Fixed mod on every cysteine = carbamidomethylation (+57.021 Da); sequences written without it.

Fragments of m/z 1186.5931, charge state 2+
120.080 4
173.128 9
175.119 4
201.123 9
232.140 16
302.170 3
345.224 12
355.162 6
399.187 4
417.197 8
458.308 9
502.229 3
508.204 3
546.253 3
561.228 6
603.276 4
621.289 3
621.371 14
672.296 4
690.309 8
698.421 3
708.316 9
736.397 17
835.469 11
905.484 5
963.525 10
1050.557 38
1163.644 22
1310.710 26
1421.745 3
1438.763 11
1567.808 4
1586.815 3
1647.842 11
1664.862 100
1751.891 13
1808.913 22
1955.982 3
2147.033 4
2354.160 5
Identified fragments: 1664.862 -> y14 | 1050.557 -> y9 | 1310.710 -> y11 | 1163.644 -> y10 | 1808.913 -> y16 | 736.397 -> y6 | 232.140 -> y2 | 621.371 -> y5 | 1751.891 -> y15 | 345.224 -> y3 | 1438.763 -> y12 | 1647.842 -> y14-NH3 | 835.469 -> y7 | 963.525 -> y8 | 201.123 -> b2 | 708.316 -> b7 | 458.308 -> y4 | 173.128 -> a2 | 690.309 -> b7-H2O | 417.197 -> b4 | 355.162 -> internal-PEQ | 1567.808 -> y13 | 603.276 -> b6-H2O | 399.187 -> b4-H2O | 175.119 -> y1 | 120.080 -> imm. F | 1955.982 -> y17 | 302.170 -> b3 | 502.229 -> internal-PEQF | 621.289 -> b6 | 546.253 -> b5-H2O | 1421.745 -> y12-NH3
Possible identities:
1. SITDFGSPEQFLSQVDYLLGR [near certain]
Error: +0.9 ppm | Explained intensity: 93% | Precursor neutral mass: 2371.172 Da | Stretches of unproven order: S1-I2

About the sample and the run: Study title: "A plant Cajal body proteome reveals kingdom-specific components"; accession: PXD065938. Species: Nicotiana benthamiana. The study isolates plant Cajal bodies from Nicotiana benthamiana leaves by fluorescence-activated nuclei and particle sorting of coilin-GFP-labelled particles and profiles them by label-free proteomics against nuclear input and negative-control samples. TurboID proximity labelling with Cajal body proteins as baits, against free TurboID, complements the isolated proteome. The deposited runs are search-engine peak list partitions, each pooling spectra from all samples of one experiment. Conditions of this sample: material: leaf nuclear fractions and isolated Cajal bodies; extract: fluorescence-activated sorted nuclei and particles, crosslink reversed; method: label-free, Orbitrap Exploris 480, top20 HCD; pooled peak list. Peptides were generated by digestion with trypsin. Fragment peaks have been charge-reduced to 1+ wherever their charge could be determined.